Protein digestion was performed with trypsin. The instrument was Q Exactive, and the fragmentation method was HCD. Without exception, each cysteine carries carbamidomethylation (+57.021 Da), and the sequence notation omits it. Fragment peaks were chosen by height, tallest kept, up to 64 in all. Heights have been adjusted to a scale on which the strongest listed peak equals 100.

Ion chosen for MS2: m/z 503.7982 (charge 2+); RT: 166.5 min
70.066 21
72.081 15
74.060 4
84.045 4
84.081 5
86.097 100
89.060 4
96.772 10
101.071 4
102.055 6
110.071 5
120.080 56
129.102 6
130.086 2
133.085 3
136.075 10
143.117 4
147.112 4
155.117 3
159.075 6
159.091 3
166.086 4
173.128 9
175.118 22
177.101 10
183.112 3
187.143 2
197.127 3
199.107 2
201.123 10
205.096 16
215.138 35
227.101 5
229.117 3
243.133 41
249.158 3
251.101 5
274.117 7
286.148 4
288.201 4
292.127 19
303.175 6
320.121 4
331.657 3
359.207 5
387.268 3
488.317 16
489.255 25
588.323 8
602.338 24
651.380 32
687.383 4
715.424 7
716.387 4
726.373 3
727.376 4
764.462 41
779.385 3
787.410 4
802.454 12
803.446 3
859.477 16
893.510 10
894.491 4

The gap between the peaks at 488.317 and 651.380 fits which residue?
The gap comes to 163.063. The residue that fits is tyrosine (Y), residue mass 163.063.

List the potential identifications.
1. LEIYTLVR - high, 99%

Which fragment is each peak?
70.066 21 ?
72.081 15 Imm-V
74.060 4 Imm-T
84.045 4 Imm-E-H2O
84.081 5 ?
86.097 100 Imm-L/I
89.060 4 ?
96.772 10 ?
101.071 4 ?
102.055 6 Imm-E
110.071 5 ?
120.080 56 ?
129.102 6 ?
130.086 2 ?
133.085 3 ?
136.075 10 Imm-Y
143.117 4 ?
147.112 4 ?
155.117 3 ?
159.075 6 ?
159.091 3 ?
166.086 4 ?
173.128 9 ?
175.118 22 y1
177.101 10 ?
183.112 3 ?
187.143 2 ?
197.127 3 ?
199.107 2 ?
201.123 10 ?
205.096 16 ?
215.138 35 a2
227.101 5 ?
229.117 3 ?
243.133 41 b2
249.158 3 ?
251.101 5 ?
274.117 7 ?
286.148 4 ?
288.201 4 ?
292.127 19 ?
303.175 6 ?
320.121 4 ?
331.657 3 ?
359.207 5 ?
387.268 3 y3
488.317 16 y4
489.255 25 ?
588.323 8 ?
602.338 24 ?
651.380 32 y5
687.383 4 ?
715.424 7 ?
716.387 4 ?
726.373 3 ?
727.376 4 ?
764.462 41 y6
779.385 3 ?
787.410 4 ?
802.454 12 ?
803.446 3 ?
859.477 16 ?
893.510 10 y7
894.491 4 ?

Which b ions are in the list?
b2.

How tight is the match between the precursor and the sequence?
Theoretical m/z = 503.8002, thus error = -4.0 ppm.

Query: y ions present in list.
y1, y3, y4, y5, y6 and y7.